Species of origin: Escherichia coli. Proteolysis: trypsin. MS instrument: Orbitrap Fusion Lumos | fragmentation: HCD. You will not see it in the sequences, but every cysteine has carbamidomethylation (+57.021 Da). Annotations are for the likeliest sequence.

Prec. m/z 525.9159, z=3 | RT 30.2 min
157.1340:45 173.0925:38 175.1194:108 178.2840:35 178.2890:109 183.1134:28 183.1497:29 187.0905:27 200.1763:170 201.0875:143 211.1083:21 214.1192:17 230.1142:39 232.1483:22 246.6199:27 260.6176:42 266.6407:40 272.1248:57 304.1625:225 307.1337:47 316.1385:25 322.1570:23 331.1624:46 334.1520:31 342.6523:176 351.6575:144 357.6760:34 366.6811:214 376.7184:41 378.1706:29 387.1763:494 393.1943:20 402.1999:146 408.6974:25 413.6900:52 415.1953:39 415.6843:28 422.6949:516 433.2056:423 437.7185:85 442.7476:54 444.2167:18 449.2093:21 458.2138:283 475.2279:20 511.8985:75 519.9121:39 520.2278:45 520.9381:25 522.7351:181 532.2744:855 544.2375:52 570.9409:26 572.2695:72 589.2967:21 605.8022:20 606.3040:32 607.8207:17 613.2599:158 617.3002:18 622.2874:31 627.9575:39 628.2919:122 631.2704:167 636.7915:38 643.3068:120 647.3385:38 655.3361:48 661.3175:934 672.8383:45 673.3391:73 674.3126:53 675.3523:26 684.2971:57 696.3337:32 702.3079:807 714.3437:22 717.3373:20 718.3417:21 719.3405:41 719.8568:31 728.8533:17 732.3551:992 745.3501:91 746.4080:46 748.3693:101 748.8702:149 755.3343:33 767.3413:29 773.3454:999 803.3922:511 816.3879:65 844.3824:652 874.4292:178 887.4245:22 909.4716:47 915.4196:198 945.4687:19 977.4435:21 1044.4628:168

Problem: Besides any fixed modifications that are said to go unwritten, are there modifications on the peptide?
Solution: No, none.

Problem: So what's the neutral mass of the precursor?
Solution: Subtract 1.00728 from the m/z and multiply the result by 3: 1574.726 Da.

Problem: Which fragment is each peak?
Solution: 175.1194: y(1) +R | 304.1625: y(2) +E | 433.2056: y(3) +E | 532.2744: y(4) +V | 266.6407: y(4)++ | 661.3175: y(5) +E | 331.1624: y(5)++ | 732.3551: y(6) +A | 366.6811: y(6)++ | 803.3922: y(7) +A | 402.1999: y(7)++ | 874.4292: y(8) +A | 437.7185: y(8)++ | 945.4687: y(9) +A | 415.1953: b(3) +REE | 544.2375: b(4) +E | 631.2704: b(5) +S | 316.1385: b(5)++ | 702.3079: b(6) +A | 351.6575: b(6)++ | 773.3454: b(7) +A | 387.1763: b(7)++ | 844.3824: b(8) +A | 422.6949: b(8)++ | 915.4196: b(9) +A | 458.2138: b(9)++ | 1044.4628: b(10) +E | 522.7351: b(10)++ | 572.2695: b(11)++ +V | 636.7915: b(12)++ +E | 643.3068: y(5)-H2O | 322.1570: y(5)-H2O++ | 714.3437: y(6)-H2O | 357.6760: y(6)-H2O++ | 393.1943: y(7)-H2O++ | 613.2599: b(5)-H2O | 307.1337: b(5)-H2O++ | 684.2971: b(6)-H2O | 342.6523: b(6)-H2O++ | 755.3343: b(7)-H2O | 378.1706: b(7)-H2O++ | 413.6900: b(8)-H2O++ | 449.2093: b(9)-H2O++ | 674.3126: a(6) | 745.3501: a(7) | 816.3879: a(8) | 887.4245: a(9) | 519.9121: prec-H2O+++ | 173.0925: int(AE-CO) | 201.0875: int(AE) | 214.1192: int(AAA) | 230.1142: int(SAA) | 272.1248: int(AAE)

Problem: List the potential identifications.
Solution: REEESAAAAEVEER - firm, 99%